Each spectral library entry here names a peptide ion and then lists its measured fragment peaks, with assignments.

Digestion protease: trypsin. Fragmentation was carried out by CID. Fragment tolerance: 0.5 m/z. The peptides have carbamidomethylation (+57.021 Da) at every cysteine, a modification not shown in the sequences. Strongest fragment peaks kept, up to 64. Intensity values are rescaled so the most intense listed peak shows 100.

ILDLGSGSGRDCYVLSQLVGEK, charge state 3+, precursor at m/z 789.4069
643.4 14
698.2 26
708.0 78
708.8 29
716.7 21
717.5 12
721.3 17
729.5 14
733.4 29
734.5 14
737.1 62
738.1 17
741.2 15
743.3 17 b8
744.8 61
746.2 14
747.5 54 b14 2+
748.3 61
749.4 18
753.9 52
754.7 88
755.5 27
757.9 14
759.0 23
760.1 22
761.4 22
762.6 57
763.7 91
764.5 29
765.5 26
766.6 13
768.1 62
769.1 100
770.5 27
771.6 37
772.6 32
774.0 40
775.0 36
776.5 15
777.6 27
780.9 19
846.2 16
847.5 18
848.7 12
873.5 22 y8
884.4 21 y16 2+
889.4 12
890.3 60
893.1 13
899.9 20
903.5 14
927.7 14
928.4 17
932.4 13
956.5 31 b10 or y18 2+
957.2 24
968.0 12 b18 2+
972.3 12
977.6 27
1017.5 20 b19 2+
1035.9 12
1062.7 14
1070.3 26
1071.1 44
Confidence in the match: 0.99